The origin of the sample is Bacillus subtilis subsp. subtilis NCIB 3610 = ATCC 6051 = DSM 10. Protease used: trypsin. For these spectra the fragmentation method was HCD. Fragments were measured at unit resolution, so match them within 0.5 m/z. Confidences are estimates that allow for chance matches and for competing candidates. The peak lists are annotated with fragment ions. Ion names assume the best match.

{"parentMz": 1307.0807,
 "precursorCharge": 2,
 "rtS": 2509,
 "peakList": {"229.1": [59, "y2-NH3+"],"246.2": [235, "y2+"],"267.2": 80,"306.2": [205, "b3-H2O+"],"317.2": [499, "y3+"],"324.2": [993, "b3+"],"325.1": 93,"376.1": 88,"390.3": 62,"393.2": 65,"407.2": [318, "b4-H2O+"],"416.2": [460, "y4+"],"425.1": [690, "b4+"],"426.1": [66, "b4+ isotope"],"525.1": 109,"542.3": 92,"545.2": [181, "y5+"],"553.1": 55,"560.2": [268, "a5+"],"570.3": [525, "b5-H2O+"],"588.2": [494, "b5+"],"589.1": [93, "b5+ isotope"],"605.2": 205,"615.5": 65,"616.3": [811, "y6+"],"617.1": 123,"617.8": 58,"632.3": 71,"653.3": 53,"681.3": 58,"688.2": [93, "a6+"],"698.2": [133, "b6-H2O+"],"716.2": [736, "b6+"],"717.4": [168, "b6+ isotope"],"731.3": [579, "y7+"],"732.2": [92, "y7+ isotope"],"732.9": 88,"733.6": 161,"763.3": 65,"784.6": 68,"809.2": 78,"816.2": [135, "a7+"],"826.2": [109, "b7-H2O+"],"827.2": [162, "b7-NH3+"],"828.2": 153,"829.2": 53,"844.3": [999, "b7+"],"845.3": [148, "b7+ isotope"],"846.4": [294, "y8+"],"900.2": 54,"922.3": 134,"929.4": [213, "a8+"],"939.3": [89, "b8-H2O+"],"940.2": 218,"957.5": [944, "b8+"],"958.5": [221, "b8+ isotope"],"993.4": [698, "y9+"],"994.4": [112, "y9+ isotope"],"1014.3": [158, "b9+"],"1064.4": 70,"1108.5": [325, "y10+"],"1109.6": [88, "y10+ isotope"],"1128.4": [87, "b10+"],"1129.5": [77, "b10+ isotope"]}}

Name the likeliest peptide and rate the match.
GHETYQQIGNETFDFDDAEVAAR - 99%

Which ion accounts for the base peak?
Ion: b7+. m/z: 844.3. Corresponds to the first 7 residues (GHETYQQ), charge 1+.

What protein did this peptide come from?
UDP-N-acetylmuramoyl-L-alanyl-D-glutamate--2,6-diaminopimelate ligase (murE, Q03523), residues 460 to 482.

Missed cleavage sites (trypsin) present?
No missed sites.

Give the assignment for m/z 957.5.
The signal at m/z 957.5 corresponds to b8+, namely the first 8 residues (GHETYQQI), charge 1+.